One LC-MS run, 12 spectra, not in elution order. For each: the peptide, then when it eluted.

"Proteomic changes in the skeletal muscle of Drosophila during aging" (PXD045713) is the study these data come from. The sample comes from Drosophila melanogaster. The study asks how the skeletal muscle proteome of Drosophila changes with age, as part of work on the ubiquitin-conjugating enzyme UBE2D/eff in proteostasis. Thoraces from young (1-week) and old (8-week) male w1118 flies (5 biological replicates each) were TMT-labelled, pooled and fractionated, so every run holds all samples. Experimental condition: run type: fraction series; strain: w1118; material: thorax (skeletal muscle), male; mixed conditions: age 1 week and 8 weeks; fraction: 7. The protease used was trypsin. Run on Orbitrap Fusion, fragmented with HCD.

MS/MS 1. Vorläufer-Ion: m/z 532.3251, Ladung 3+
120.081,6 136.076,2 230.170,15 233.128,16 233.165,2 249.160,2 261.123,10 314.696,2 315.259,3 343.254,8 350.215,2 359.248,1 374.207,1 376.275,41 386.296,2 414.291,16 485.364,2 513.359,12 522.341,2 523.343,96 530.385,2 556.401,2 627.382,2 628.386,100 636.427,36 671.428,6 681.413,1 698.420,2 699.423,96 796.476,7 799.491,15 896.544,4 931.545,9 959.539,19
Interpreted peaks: 120.08 = imm. F; 136.08 = imm. Y; 230.17 = whole tag; 233.13 = int PY-CO; 261.12 = int PY; 315.26 = a1; 343.25 = b1; 359.25 = y1-NH3; 374.21 = int PYI; 376.28 = y1; 386.30 = a2; 414.29 = b2; 485.36 = a3; 513.36 = b3; 523.34 = y2; 628.39 = b4; 636.43 = y3; 671.43 = a5; 681.41 = b5-H2O; 699.42 = b5; 796.48 = b6; 799.49 = y4; 896.54 = y5; 931.55 = a7; 959.54 = b7
Best match: (tmt)-LAVDAPYIFK(tmt) 99%
Elution time: 110.9 minutes

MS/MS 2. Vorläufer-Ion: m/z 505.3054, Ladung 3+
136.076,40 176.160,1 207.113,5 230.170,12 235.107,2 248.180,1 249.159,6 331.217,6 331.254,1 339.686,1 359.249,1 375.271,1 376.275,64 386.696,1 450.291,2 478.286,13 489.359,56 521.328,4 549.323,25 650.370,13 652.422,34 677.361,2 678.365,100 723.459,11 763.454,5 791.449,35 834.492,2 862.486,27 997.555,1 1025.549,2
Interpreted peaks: 136.08 = imm. Y; 207.11 = int AY-CO; 230.17 = whole tag; 235.11 = int AY; 331.22 = b1; 359.25 = y1-NH3; 376.28 = y1; 450.29 = a2; 478.29 = b2; 489.36 = y2; 521.33 = a3; 549.32 = b3; 650.37 = a4; 652.42 = y3; 678.37 = b4; 723.46 = y4; 763.45 = a5; 791.45 = b5; 834.49 = a6; 862.49 = b6; 997.56 = a7; 1025.55 = b7
Best match: (tmt)-TFAELAYLK(tmt) 99%
Elution time: 104.1 minutes

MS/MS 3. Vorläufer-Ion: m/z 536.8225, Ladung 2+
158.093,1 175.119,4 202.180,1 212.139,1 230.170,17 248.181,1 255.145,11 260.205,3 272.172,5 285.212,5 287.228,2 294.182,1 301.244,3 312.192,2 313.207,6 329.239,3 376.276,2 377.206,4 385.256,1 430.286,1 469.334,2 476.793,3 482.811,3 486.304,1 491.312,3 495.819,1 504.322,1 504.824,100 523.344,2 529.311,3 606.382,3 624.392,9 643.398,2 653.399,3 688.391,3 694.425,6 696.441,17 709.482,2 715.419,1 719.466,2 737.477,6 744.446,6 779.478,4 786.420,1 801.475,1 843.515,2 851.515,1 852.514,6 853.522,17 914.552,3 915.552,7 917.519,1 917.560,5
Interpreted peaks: 158.09 = y1-NH3; 175.12 = y1; 230.17 = whole tag; 255.15 = y2-NH3; 272.17 = y2; 377.21 = b1; 385.26 = y3; 486.30 = y4; 504.82 = prec-CH4SO²⁺; 523.34 = b3-CH4SO; 624.39 = b4-CH4SO; 688.39 = b4; 696.44 = y6; 737.48 = b5-CH4SO; 801.48 = b5
Best match: (tmt)-M(ox)PITIPR 99%
Elution time: 48.8 minutes

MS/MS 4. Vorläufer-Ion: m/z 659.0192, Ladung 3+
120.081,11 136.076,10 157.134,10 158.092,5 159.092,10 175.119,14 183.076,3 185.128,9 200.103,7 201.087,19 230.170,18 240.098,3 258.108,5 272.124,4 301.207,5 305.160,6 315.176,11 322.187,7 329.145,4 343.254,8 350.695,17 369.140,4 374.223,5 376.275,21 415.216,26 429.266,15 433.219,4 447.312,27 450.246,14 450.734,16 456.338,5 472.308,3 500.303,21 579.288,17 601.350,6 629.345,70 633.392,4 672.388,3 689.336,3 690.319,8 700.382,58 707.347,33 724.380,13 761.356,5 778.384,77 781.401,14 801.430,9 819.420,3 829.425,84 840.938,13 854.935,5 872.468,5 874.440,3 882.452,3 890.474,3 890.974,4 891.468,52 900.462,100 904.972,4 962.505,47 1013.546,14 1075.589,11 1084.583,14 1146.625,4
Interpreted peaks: 120.08 = imm. F; 157.13 = int AL-CO; 158.09 = y1-NH3; 175.12 = y1; 183.08 = int AE-H2O; 185.13 = int AL; 200.10 = int QA; 201.09 = int AE; 230.17 = whole tag; 240.10 = int QE-H2O; 258.11 = int QE; 272.12 = int AEA; 301.21 = b1; 305.16 = y2-NH3; 322.19 = y2; 329.15 = int QAE; 429.27 = b2; 433.22 = y3-NH3; 450.25 = y3; 472.31 = a3; 500.30 = b3; 579.29 = y4; 601.35 = a4; 629.35 = b4; 672.39 = a5; 689.34 = y5-H2O; 690.32 = y5-NH3; 700.38 = b5; 707.35 = y5; 761.36 = y6-NH3; 778.38 = y6; 801.43 = a6; 829.43 = b6; 872.47 = a7; 874.44 = y7-NH3; 882.45 = b7-H2O; 891.47 = y7; 900.46 = b7; 962.51 = y8; 1013.55 = b8; 1075.59 = y9; 1084.58 = b9; 1146.63 = y10
Best match: (tmt)-AQAEAEALAIAQEQFR 99%
Elution time: 96.3 minutes

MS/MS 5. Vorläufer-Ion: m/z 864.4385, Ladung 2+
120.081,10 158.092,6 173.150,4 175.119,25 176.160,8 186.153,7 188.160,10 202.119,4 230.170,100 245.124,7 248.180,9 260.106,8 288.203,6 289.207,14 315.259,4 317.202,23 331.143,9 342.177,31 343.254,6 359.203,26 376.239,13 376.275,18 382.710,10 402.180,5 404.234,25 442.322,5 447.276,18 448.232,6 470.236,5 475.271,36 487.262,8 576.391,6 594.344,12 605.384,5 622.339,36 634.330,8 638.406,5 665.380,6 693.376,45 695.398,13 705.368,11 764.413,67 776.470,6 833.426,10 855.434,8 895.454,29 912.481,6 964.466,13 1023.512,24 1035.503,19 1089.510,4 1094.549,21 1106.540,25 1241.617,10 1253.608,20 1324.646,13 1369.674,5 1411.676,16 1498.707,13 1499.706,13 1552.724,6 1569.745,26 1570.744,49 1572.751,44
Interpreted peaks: 120.08 = imm. F; 158.09 = y1-NH3; 175.12 = y1; 230.17 = whole tag; 245.12 = y2-NH3; 260.11 = int MQ; 289.21 = a1; 317.20 = b1; 331.14 = int AMQ; 342.18 = y3-NH3; 359.20 = y3; 376.24 = a2; 402.18 = int AAMQ; 404.23 = b2; 447.28 = a3; 470.24 = y4-NH3; 475.27 = b3; 487.26 = y4; 594.34 = a4; 622.34 = b4; 634.33 = y5; 665.38 = a5; 693.38 = b5; 705.37 = y6; 764.41 = b6; 833.43 = y7; 855.43 = prec-H2O²⁺; 895.45 = b7; 964.47 = y8; 1023.51 = b8; 1035.50 = y9; 1089.51 = y10-NH3; 1094.55 = b9; 1106.54 = y10; 1241.62 = b10; 1253.61 = y11; 1324.65 = y12; 1369.67 = b11; 1411.68 = y13
Best match: (tmt)-SSAFAAMQAFQPSR 99%
Elution time: 78.5 minutes

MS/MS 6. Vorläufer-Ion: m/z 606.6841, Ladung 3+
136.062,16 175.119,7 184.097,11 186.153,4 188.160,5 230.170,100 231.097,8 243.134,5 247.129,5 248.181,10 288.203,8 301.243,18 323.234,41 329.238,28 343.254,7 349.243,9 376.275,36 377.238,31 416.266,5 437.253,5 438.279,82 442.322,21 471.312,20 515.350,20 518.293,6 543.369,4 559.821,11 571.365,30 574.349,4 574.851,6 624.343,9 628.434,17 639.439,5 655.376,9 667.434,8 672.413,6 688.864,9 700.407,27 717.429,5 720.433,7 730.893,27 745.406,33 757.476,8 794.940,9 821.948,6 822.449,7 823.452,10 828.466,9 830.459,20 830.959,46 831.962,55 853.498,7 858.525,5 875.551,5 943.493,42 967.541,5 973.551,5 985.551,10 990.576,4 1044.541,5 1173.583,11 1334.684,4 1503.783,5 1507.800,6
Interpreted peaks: 230.17 = whole tag; 231.10 = int TE; 243.13 = int LE; 301.24 = a1; 323.23 = y3²⁺; 329.24 = b1; 376.28 = y1; 438.28 = y5²⁺; 442.32 = b2; 515.35 = y2-NH3; 543.37 = a3; 559.82 = y7²⁺; 571.37 = b3; 624.34 = y8²⁺; 628.43 = y3-NH3; 672.41 = a4; 688.86 = y9²⁺; 700.41 = b4; 745.41 = y10²⁺; 757.48 = y4-NH3; 828.47 = b5; 858.53 = y5-NH3; 875.55 = y5; 943.49 = b6; 973.55 = y6-NH3; 990.58 = y6; 1044.54 = b7; 1173.58 = b8
Best match: (tmt)-VLEEQDTEIRK(tmt) 99%
Elution time: 44.5 minutes

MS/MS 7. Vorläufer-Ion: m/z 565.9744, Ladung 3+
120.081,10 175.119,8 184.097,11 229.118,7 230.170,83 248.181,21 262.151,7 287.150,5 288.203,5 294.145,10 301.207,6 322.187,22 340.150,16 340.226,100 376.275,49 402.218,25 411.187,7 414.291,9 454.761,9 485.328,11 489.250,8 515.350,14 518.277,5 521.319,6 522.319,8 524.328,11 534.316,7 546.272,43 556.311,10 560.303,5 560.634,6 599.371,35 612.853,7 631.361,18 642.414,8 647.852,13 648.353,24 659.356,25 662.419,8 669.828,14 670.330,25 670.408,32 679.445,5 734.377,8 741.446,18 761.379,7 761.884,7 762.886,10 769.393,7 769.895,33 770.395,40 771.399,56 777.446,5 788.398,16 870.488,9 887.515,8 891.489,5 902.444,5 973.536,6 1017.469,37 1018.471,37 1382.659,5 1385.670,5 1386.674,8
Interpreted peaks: 120.08 = imm. F; 230.17 = whole tag; 340.23 = y3²⁺; 376.28 = y1; 402.22 = b2; 454.76 = y5²⁺; 489.25 = b3; 515.35 = y2-NH3; 518.28 = a4; 546.27 = b4; 560.30 = prec-NH3³⁺; 560.63 = prec-NH3³⁺ isotope; 631.36 = a5; 647.85 = y9²⁺; 659.36 = b5; 662.42 = y3-NH3; 679.45 = y3; 770.40 = b6-H2O; 777.45 = y4-NH3; 788.40 = b6; 891.49 = y5-NH3; 902.44 = b7; 1017.47 = b8; 1018.47 = b8 isotope
Best match: (tmt)-GDSGIENDFRK(tmt) 99%
Elution time: 40.1 minutes

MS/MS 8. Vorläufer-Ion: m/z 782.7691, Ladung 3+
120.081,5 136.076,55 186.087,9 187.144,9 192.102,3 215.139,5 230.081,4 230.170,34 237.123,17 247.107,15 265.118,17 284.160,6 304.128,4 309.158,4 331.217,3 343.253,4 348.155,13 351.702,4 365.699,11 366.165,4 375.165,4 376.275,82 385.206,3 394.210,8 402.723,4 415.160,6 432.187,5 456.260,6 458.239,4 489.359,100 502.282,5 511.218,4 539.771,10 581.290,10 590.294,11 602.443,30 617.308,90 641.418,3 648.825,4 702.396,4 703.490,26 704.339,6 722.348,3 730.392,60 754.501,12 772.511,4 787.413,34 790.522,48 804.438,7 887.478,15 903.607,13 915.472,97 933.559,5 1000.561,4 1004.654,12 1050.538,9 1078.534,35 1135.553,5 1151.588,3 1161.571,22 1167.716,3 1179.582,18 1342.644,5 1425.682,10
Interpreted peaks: 136.08 = imm. Y; 186.09 = int GQ; 187.14 = int TL-CO; 215.14 = int TL; 230.17 = whole tag; 237.12 = int YT-CO; 247.11 = int YT-H2O; 265.12 = int YT; 331.22 = b1; 348.16 = int TYT-H2O; 366.17 = int TYT; 376.28 = y1; 489.36 = y2; 502.28 = b3; 602.44 = y3; 617.31 = b4; 702.40 = a5; 703.49 = y4; 730.39 = b5; 772.51 = y5-H2O; 787.41 = b6; 790.52 = y5; 887.48 = a7; 903.61 = y6; 915.47 = b7; 1004.65 = y7; 1050.54 = a8; 1078.53 = b8; 1151.59 = a9; 1161.57 = b9-H2O; 1167.72 = y8; 1179.58 = b9; 1342.64 = b10; 1425.68 = b11-H2O
Best match: (tmt)-TGNDIGQYTYTLSTLLK(tmt) 99%
Elution time: 125.4 minutes

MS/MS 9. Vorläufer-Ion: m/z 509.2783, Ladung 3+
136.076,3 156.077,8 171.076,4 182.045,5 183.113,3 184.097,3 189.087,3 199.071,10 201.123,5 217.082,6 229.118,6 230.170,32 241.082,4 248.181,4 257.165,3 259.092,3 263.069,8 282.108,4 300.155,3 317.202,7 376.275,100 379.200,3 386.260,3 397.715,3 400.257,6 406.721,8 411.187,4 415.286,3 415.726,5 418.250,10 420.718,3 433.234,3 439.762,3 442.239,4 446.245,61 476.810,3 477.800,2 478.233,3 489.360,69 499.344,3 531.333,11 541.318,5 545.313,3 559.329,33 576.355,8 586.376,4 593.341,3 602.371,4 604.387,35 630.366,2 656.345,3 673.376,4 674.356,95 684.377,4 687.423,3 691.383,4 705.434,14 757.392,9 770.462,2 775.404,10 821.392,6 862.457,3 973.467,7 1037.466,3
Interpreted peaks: 189.09 = int TD-CO; 199.07 = int TD-H2O; 201.12 = int ID-CO; 217.08 = int TD; 229.12 = int ID; 230.17 = whole tag; 263.07 = int DM(ox); 317.20 = b1; 376.28 = y1; 418.25 = a2; 446.25 = b2; 489.36 = y2; 531.33 = a3; 541.32 = b3-H2O; 559.33 = b3; 586.38 = y3-H2O; 604.39 = y3; 656.35 = b4-H2O; 674.36 = b4; 687.42 = y4-H2O; 705.43 = y4; 757.39 = b5-CH4SO; 821.39 = b5; 973.47 = b7-CH4SO; 1037.47 = b7
Best match: (tmt)-SEIDM(ox)TDIK(tmt) 99%
Elution time: 42.6 minutes

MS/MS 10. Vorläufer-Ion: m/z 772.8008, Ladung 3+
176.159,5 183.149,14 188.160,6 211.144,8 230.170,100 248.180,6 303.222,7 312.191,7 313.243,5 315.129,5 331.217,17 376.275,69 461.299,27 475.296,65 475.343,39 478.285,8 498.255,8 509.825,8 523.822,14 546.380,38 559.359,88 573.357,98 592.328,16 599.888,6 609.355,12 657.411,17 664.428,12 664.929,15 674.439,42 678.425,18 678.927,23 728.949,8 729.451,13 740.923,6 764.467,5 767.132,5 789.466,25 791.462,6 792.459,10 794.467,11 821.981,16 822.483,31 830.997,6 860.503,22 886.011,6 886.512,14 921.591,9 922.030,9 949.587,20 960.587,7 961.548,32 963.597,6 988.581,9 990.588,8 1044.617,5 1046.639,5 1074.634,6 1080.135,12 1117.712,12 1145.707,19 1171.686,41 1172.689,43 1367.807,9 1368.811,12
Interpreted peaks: 183.15 = int PI-CO; 211.14 = int PI; 230.17 = whole tag; 303.22 = a1; 312.19 = int PIT; 315.13 = int ADQ; 331.22 = b1; 376.28 = y1; 475.30 = b4²⁺; 475.34 = y2; 478.29 = b2; 498.26 = int PITAD; 523.82 = b5²⁺; 546.38 = y3; 573.36 = b6²⁺; 592.33 = b3; 657.41 = y4-NH3; 674.44 = y4; 678.43 = b8²⁺; 678.93 = b8²⁺ isotope; 728.95 = b9²⁺; 729.45 = b9²⁺ isotope; 764.47 = b10²⁺; 767.13 = prec-NH3³⁺; 789.47 = y5; 821.98 = b11²⁺; 822.48 = b11²⁺ isotope; 860.50 = y6; 886.01 = b12²⁺; 921.59 = a4; 949.59 = b4; 961.55 = y7; 1046.64 = b5; 1074.63 = y8; 1117.71 = a6; 1145.71 = b6; 1171.69 = y9; 1172.69 = y9 isotope; 1367.81 = y11; 1368.81 = y11 isotope
Best match: (tmt)-TFNK(tmt)PVPITADQAVK(tmt) 99%
Elution time: 72.0 minutes

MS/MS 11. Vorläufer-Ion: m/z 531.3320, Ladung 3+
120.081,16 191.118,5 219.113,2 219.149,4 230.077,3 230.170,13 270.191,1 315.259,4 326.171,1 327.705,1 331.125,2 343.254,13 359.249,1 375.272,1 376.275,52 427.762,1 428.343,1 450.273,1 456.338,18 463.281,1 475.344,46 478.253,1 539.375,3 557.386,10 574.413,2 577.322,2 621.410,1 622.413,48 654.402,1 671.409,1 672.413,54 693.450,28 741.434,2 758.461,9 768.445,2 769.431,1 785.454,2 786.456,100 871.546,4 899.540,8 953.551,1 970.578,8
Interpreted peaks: 120.08 = imm. F; 191.12 = int AF-CO; 219.11 = int AF; 230.08 = int DN; 230.17 = whole tag; 315.26 = a1; 331.13 = int TDN; 343.25 = b1; 359.25 = y1-NH3; 376.28 = y1; 428.34 = a2; 456.34 = b2; 475.34 = y2; 539.38 = b3-H2O; 557.39 = b3; 622.41 = y3; 654.40 = b4-H2O; 672.41 = b4; 693.45 = y4; 758.46 = a5; 768.45 = b5-H2O; 769.43 = b5-NH3; 786.46 = b5; 871.55 = a6; 899.54 = b6; 953.55 = b7-NH3; 970.58 = b7
Best match: (tmt)-IITDNIAFVK(tmt) 99%
Elution time: 103.4 minutes

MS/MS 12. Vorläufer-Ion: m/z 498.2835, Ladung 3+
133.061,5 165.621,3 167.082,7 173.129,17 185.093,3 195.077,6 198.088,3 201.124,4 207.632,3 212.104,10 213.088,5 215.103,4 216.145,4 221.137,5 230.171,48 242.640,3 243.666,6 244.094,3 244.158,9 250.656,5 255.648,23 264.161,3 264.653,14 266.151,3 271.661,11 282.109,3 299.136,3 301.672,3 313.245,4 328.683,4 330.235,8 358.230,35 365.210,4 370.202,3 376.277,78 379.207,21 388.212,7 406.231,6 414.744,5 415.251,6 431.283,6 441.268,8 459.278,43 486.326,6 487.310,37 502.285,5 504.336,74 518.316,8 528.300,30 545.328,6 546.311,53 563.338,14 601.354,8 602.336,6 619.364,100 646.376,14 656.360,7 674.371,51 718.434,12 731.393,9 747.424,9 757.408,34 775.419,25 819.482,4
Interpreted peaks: 173.13 = int TV-CO; 201.12 = int TV; 215.10 = int VD; 230.17 = whole tag; 244.09 = int DQ; 244.16 = y2-NH3²⁺; 301.67 = y3-NH3²⁺; 330.24 = a1; 358.23 = b1; 376.28 = y1; 431.28 = a2; 441.27 = b2-H2O; 459.28 = b2; 486.33 = y2-H2O; 487.31 = y2-NH3; 504.34 = y2; 518.32 = a3; 528.30 = b3-H2O; 546.31 = b3; 601.35 = y3-H2O; 602.34 = y3-NH3; 619.36 = y3; 646.38 = a4; 656.36 = b4-H2O; 674.37 = b4; 718.43 = y4; 747.42 = a5; 757.41 = b5-H2O; 775.42 = b5; 819.48 = y5
Best match: (tmt)-QTSQTVDQK(tmt) 99%
Elution time: 28.8 minutes